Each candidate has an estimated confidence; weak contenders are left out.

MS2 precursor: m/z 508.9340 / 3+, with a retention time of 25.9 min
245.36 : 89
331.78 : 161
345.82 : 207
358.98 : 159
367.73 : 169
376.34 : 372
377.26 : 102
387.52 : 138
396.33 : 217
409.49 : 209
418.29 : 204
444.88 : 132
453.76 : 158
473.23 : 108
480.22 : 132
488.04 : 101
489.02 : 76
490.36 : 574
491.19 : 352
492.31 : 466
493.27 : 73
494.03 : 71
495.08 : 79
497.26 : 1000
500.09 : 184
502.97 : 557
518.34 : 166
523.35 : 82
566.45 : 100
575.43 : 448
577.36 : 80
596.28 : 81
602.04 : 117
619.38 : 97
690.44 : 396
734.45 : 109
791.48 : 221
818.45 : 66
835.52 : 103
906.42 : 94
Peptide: LHDNPLTDENK(tmt) (prob. 99%)
PTMs: a TMT 6/10/11-plex tag on K11
Chemical formula: C62[13C]4H106N17[15N]O23
Calculated monoisotopic mass: 1523.7783 Da
Mass error: +1.2 ppm
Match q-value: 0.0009
Organism: Homo sapiens
Stretches of unproven order: L1-N4
Assigned peaks: y1 +K(tmt) at 376.34; y2 +N at 490.36; y3 +E at 619.38; y4 +D at 734.45; y4²⁺ at 367.73; y5 +T at 835.52; y5²⁺ at 418.29; y7²⁺ +PL at 523.35; b4 at 480.22; b5 +P at 577.36; b6 +L at 690.44; b6²⁺ at 345.82; b7 +T at 791.48; b7²⁺ at 396.33; b8 +D at 906.42; b8²⁺ at 453.76; b9²⁺ +E at 518.34; b10²⁺ +N at 575.43; y5-NH3 at 818.45; b8-H2O²⁺ at 444.88; b10-H2O²⁺ at 566.45; p-H2O³⁺ at 502.97; y1 isotope at 377.26

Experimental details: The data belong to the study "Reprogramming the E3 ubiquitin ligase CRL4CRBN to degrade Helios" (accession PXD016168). Organism of origin: Homo sapiens. Conditions of this sample: run type: fraction series; strain: Jurkat; material: cells; health: T-cell acute lymphoblastic leukemia cell line; time: 4 hours; tmt channels: vehicle (DMSO) x3, ALV1 1 µM, ALV2 1 µM; fraction: 23. Protease for the digest: trypsin. Mass spectrometer Orbitrap Fusion Lumos, fragmentation CID. Low-resolution MS/MS; allow 0.5 m/z on fragment masses.